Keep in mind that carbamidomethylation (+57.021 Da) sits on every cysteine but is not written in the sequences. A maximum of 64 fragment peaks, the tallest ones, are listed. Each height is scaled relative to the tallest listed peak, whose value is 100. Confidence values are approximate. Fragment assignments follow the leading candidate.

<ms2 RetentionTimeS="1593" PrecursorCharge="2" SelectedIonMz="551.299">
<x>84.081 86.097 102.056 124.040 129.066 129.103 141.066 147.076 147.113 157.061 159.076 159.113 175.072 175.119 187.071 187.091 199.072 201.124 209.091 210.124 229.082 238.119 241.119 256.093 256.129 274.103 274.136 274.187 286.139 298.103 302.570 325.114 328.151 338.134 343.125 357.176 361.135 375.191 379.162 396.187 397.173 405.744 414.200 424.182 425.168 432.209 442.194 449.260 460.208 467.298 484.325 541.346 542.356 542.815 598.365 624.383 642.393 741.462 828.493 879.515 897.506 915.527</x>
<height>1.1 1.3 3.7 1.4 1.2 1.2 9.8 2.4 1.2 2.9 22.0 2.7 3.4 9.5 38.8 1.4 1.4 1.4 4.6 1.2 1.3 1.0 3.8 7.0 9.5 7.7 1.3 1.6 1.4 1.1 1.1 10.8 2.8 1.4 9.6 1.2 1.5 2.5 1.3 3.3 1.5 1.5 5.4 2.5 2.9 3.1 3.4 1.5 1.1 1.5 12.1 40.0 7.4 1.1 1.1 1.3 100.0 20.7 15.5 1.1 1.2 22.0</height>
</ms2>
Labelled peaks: no ion series assigned
Putative peptide: no confident match
Observed mass: 1100.583 Da

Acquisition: enzyme=trypsin. Acquisition was done on Q Exactive HF.